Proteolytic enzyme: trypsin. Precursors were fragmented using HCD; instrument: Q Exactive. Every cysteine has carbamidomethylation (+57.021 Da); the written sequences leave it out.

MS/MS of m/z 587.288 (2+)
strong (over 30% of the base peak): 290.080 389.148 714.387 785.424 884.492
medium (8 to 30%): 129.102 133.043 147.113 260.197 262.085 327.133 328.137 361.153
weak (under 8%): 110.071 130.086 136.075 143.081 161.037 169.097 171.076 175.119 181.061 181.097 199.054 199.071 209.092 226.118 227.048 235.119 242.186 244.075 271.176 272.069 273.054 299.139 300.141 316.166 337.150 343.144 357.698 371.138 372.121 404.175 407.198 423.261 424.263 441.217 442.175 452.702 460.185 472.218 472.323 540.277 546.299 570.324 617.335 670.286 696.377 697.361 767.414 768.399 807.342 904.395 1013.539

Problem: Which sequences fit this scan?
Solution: CEVAPAGSQVR (very strong, 99%)

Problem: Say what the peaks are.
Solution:
175.119 → y1
546.299 → y5
617.335 → y6
714.387 → y7
357.698 → y7 2+
785.424 → y8
884.492 → y9
1013.539 → y10
290.080 → b2
389.148 → b3
460.185 → b4
696.377 → y7-H2O
697.361 → y7-NH3
767.414 → y8-H2O
768.399 → y8-NH3
272.069 → b2-H2O
371.138 → b3-H2O
442.175 → b4-H2O
133.043 → a1
262.085 → a2
361.153 → a3
169.097 → int. AP
226.118 → int. PAG
540.277 → int. PAGSQV

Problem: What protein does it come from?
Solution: Obscurin-like protein 1 (OBSL1, O75147), residues 1103 to 1113.

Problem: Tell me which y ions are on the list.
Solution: y1, y5, y6, y7, y8, y9 and y10.

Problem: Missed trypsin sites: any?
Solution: Zero.

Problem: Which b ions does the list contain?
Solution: b2, b3 and b4.